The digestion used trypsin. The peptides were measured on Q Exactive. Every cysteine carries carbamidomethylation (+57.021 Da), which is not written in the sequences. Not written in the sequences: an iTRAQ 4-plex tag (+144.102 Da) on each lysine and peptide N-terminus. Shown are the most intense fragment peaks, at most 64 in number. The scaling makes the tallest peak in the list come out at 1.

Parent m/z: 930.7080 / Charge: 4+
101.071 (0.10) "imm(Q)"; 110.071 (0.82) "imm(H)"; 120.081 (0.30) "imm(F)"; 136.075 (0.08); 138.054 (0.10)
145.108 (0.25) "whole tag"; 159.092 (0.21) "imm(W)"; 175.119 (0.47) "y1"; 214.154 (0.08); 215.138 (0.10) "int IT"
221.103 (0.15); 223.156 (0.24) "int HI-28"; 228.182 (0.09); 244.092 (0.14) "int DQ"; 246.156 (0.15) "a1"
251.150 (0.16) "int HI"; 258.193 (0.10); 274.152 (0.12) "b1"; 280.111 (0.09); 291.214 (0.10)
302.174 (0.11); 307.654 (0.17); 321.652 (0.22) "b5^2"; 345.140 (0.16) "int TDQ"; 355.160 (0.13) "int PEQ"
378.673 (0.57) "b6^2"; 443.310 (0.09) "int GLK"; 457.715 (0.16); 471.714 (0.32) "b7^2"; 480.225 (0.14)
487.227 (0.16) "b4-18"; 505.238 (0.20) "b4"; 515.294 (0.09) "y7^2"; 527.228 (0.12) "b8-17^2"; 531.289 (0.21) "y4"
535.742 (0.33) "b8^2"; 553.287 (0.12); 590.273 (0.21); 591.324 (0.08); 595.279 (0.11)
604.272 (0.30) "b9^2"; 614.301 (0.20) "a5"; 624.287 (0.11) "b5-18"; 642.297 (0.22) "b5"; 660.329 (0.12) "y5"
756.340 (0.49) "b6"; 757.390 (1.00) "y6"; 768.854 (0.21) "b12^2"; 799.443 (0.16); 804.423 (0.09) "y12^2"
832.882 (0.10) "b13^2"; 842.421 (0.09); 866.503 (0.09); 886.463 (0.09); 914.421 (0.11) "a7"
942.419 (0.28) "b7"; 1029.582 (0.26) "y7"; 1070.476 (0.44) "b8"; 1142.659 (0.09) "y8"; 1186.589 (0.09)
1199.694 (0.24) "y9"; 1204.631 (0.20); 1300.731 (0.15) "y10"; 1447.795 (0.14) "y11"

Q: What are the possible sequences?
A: EGSSHNWQHITDQIGMFCFTGLKPEQVER
Estimated probability: 99%
Other candidates: none

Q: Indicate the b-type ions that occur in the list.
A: b1, b4, b5, b6, b7, b8, b9, b12 and b13.

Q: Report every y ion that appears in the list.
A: y1, y4, y5, y6, y7, y8, y9, y10, y11 and y12.

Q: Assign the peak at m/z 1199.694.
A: m/z 1199.694 represents y9, namely the last 9 residues (GLKPEQVER), charge 1+.

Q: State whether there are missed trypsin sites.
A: Missed cleavages: none.